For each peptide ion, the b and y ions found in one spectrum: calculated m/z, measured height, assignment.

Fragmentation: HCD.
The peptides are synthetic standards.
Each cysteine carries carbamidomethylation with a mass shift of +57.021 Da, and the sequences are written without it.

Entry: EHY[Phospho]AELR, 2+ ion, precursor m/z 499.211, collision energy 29
868.371; 30 "y6"
731.312; 999 "y5"
710.218; 70 "b5"
581.176; 20 "b4"
510.138; 50 "b3"
488.283; 340 "y4"
434.689; 589 "y6++"
417.246; 120 "y3"
288.203; 549 "y2"
267.109; 230 "b2"
175.119; 310 "y1"

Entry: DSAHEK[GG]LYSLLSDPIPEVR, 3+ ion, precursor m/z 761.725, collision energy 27
1573.749; 30 "b13"
1371.690; 20 "b11"
1258.606; 70 "b10"
1225.679; 40 "y11"
1145.522; 60 "b9"
1138.647; 30 "y10"
1058.490; 90 "b8"
1025.563; 190 "y9"
912.479; 549 "y8"
895.427; 90 "b7"
892.447; 20 "b15++"
825.446; 220 "y7"
787.378; 110 "b13++"
782.343; 50 "b6"
729.865; 50 "b12++"
710.420; 999 "y6"
686.349; 150 "b11++"
629.807; 230 "b10++"
573.265; 80 "b9++"
540.205; 40 "b5"
529.749; 50 "b8++"
513.285; 10 "y9++"
500.283; 290 "y4"
448.217; 20 "b7++"
413.227; 10 "y7++"
411.162; 30 "b4"
355.713; 100 "y6++"
274.187; 60 "y2"
250.645; 10 "y4++"
203.066; 10 "b2"
175.119; 30 "y1"

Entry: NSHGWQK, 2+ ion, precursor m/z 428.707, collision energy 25
742.363; 80 "y6"
710.300; 230 "b6"
655.331; 360 "y5"
582.242; 130 "b5"
518.272; 470 "y4"
461.251; 50 "y3"
396.163; 70 "b4"
371.685; 490 "y6++"
339.141; 130 "b3"
328.169; 999 "y5++"
275.171; 50 "y2"
202.082; 200 "b2"
147.113; 350 "y1"

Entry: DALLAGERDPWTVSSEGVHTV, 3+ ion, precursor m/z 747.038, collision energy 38
1224.601; 30 "b11"
1038.521; 60 "b10"
1015.505; 70 "y10"
942.460; 80 "b18++"
941.469; 160 "b9"
914.458; 100 "y9"
878.418; 30 "y16++"
815.389; 210 "y8"
785.386; 50 "y14++"
728.357; 100 "y7"
663.328; 30 "b12++"
641.325; 40 "y6"
512.283; 100 "y5"
484.277; 40 "b5"
455.261; 30 "y4"
413.239; 110 "b4"
356.193; 549 "y3"
300.155; 919 "b3"
228.134; 30 "y4++"
219.134; 100 "y2"
187.071; 749 "b2"
118.086; 60 "y1"
110.071; 999 "Imm-H"

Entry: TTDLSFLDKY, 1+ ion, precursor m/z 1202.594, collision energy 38
772.388; 20 "y6"
685.356; 40 "y5"
665.314; 30 "b6"
538.287; 70 "y4"
518.246; 130 "b5"
431.214; 130 "b4"
425.203; 170 "y3"
318.130; 999 "b3"
310.176; 330 "y2"
203.103; 200 "b2"

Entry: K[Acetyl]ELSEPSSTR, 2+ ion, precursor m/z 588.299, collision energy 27
1005.485; 140 "y9"
876.442; 939 "y8"
763.358; 699 "y7"
676.326; 270 "y6"
629.314; 170 "b5"
547.283; 999 "y5"
500.271; 100 "b4"
450.231; 40 "y4"
438.725; 20 "y8++"
413.239; 490 "b3"
363.199; 30 "y3"
300.155; 989 "b2"
276.167; 40 "y2"
175.119; 40 "y1"

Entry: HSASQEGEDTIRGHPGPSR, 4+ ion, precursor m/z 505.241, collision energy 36
1368.614; 30 "b13"
941.360; 30 "b9"
861.911; 100 "y16++"
818.395; 50 "y15++"
801.866; 10 "b15++"
754.366; 430 "y14++"
753.340; 100 "b14++"
707.358; 110 "y7"
697.290; 60 "b7"
689.845; 929 "y13++"
684.811; 70 "b13++"
661.334; 270 "y12++"
656.300; 30 "b12++"
650.337; 40 "y6"
640.269; 70 "b6"
596.813; 569 "y11++"
539.299; 509 "y10++"
513.278; 769 "y5"
511.226; 290 "b5"
488.775; 110 "y9++"
460.232; 40 "y13+++"
441.225; 10 "y12+++"
432.233; 40 "y8++"
416.225; 949 "y4"
398.211; 40 "y11+++"
383.167; 220 "b4"
359.869; 50 "y10+++"
359.204; 529 "y3"
349.149; 10 "b7++"
320.638; 20 "b6++"
296.135; 160 "b3"
262.151; 30 "y2"
257.143; 999 "y5++"
256.117; 30 "b5++"
225.098; 519 "b2"
180.106; 50 "y3++"
175.119; 180 "y1"

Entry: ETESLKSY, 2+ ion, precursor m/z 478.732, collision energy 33
827.415; 30 "y7"
775.383; 20 "b7"
726.367; 180 "y6"
597.324; 440 "y5"
510.292; 220 "y4"
414.211; 20 "y7++"
397.208; 999 "y3"
360.140; 20 "b3"
299.166; 20 "y5++"
269.113; 350 "y2"
231.098; 200 "b2"
182.081; 579 "y1"